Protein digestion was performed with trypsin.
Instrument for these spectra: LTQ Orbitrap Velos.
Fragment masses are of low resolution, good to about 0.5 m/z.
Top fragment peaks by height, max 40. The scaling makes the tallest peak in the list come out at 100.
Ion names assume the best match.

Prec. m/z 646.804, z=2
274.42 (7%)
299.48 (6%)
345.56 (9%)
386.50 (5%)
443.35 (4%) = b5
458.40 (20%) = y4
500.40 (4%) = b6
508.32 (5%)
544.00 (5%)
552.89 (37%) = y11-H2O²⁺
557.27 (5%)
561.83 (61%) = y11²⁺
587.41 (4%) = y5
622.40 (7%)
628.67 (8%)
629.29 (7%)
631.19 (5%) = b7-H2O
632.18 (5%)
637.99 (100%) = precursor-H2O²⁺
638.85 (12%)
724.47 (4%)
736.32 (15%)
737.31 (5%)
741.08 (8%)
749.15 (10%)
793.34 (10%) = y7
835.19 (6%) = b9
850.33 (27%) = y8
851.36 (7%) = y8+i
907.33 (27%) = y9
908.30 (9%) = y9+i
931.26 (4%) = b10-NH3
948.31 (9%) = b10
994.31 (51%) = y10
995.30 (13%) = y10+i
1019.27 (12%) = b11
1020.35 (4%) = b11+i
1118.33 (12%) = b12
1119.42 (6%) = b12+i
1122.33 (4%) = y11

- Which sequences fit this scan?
  1. GIQSGGC[+45.9877]GELAVR (90%)

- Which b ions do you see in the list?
  b5, b6, b9, b10, b11 and b12.

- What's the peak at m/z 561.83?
  That's y11²⁺ at m/z 561.83, in other words the last 11 residues (QSGGCGELAVR), charge 2+.

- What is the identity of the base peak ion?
  m/z 637.99 is identified as precursor-H2O²⁺, representing the whole peptide after loss of water.